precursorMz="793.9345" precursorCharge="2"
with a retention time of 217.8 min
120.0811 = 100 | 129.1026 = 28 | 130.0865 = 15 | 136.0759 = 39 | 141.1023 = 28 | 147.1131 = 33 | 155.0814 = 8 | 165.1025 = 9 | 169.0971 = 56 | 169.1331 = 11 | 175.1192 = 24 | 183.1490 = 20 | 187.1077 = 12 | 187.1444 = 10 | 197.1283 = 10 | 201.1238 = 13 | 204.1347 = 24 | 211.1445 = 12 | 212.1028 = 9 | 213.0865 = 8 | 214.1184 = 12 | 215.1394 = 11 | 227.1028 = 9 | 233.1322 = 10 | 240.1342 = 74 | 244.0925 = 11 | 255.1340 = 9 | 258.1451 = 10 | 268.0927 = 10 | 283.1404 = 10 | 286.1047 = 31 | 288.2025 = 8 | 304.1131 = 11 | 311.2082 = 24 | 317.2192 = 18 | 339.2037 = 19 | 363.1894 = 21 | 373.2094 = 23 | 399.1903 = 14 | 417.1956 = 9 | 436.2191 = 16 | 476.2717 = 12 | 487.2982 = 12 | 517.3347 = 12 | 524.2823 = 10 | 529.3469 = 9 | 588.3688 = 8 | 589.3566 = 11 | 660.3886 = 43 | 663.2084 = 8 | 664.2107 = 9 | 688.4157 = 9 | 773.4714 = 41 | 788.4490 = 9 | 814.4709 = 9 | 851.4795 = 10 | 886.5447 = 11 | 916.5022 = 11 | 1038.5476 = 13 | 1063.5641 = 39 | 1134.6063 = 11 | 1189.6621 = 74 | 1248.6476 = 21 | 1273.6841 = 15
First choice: PAAVNAFQEAASLLGK
ID confidence: confident
Mods: none; Theoretical neutral mass: 1585.8464 Da; Mass error: +5.1 ppm; Intensity explained: 48%; Organism: Homo sapiens; Observed mass: 1585.854 Da; Stretches of unproven order: P1-A2, E9-A10, S12-L13
Fragment matches:
- imm F, 120.08
- y1-H2O, 129.10
- y1-NH3, 130.09
- a2, 141.10
- y1, 147.11
- b2, 169.10
- y2-NH3, 187.11
- SL internal, 201.12
- y2, 204.13
- VN internal, 214.12
- b3, 240.13
- a4, 311.21
- y3, 317.22
- b4, 339.20
- b5-NH3, 436.22
- y5, 517.33
- b6, 524.28
- y6, 588.37
- y8, 788.45
- y9, 916.50
- y10, 1063.56
- y11, 1134.61
- y12, 1248.65

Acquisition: Source species: Homo sapiens. Conditions of this sample: material: cell line; strain: HEYA8. Precursor fragmentation: HCD.